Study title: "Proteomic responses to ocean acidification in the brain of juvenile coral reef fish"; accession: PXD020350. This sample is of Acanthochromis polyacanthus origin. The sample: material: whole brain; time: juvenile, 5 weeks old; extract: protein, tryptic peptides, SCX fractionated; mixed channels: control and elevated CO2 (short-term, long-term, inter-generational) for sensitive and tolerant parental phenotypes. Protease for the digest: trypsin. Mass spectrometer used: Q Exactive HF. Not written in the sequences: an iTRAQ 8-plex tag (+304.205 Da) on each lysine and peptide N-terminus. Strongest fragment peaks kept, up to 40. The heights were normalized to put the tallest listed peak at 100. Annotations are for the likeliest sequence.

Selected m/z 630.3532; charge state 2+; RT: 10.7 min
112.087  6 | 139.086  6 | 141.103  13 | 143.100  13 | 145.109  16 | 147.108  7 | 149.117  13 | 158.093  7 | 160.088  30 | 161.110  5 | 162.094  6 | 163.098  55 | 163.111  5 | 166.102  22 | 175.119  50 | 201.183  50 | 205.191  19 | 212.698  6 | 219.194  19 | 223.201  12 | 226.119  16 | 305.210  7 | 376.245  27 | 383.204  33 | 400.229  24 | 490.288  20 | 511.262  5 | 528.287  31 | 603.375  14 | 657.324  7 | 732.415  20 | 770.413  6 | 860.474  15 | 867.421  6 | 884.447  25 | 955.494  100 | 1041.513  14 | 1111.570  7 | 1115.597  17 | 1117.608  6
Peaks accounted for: {"y(1)": 175.119, "y(3)": 400.229, "y(4)": 528.287, "y(5)": 657.324, "y(6)": 770.413, "y(7)": 884.447, "b(1)": 376.245, "b(2)": 490.288, "b(3)": 603.375, "b(4)": 732.415, "b(5)": 860.474, "y(1)-NH3": 158.093, "y(3)-NH3": 383.204, "y(4)-NH3": 511.262, "y(7)-NH3": 867.421, "immonium R-NH3": 112.087, "whole tag": 305.210}
Assignment: ANLEQPQR
Chance of being right: 99%
Formula: C46[13C]7H90N17[15N]O17; Calculated mass: 1258.6937 Da; Precursor mass error: -1.4 ppm; Cleavages seen: 6 of 7; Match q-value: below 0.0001; From protein: Dihydrolipoamide acetyltransferase component of pyruvate dehydrogenase complex (A0A3Q1GUR3); Position in protein: 483-490; Order not shown by the fragments: P6-Q7